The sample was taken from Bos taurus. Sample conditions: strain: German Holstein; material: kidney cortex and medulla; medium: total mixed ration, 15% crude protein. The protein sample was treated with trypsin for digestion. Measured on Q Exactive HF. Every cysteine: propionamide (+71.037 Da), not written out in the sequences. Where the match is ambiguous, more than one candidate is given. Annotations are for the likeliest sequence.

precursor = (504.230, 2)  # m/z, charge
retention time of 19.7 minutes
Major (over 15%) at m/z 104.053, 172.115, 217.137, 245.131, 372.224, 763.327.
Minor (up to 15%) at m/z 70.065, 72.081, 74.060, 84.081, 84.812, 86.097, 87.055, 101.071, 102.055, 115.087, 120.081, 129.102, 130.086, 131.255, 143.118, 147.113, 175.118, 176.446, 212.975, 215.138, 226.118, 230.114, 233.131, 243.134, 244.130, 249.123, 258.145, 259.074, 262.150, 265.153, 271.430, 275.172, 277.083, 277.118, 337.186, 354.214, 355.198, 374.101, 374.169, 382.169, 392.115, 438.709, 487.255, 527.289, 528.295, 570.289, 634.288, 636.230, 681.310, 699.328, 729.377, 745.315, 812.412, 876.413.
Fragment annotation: 147.11 y1 +K, 275.17 y2 +Q, 372.22 y3 +P, 487.26 y4 +D, 244.13 y4^2, 634.29 y5 +M[Oxidation], 763.33 y6 +E, 382.17 y6^2, 876.41 y7 +L, 438.71 y7^2, 245.13 b2 +ML, 374.17 b3 +E, 636.23 b5 +M[Oxidation]D, 129.10 y1-18, 130.09 y1-17, 258.15 y2-17, 354.21 y3-18, 355.20 y3-17, 570.29 y5-64, 699.33 y6-64, 745.32 y6-18, 812.41 y7-64, 217.14 a2, 215.14 LE-28 internal, 226.12 PQ internal, 243.13 LE internal, 259.07 EM[Oxidation]-18 internal, 277.08 EM[Oxidation] internal, 374.10 EM[Oxidation]D-18 internal, 392.12 EM[Oxidation]D internal, 70.07 Imm-P, 84.08 Imm-K-17, 86.10 Imm-L/I, 101.07 Imm-Q, 102.06 Imm-E, 104.05 Imm-M
Best candidate: MLEM[Oxidation]DPQK
Posterior probability: 0.99
Modifications: oxidation on M4
Molecular formula: C41H70N10O15S2
Theoretical neutral mass: 1006.4464 Da
Explained intensity: 84%
Bond coverage: 7 of 7
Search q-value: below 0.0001
Source protein: Acetyl-CoA acetyltransferase, mitochondrial (ACAT1, Q29RZ0)
Protein positions: 361-368
Protein's organism: Bos taurus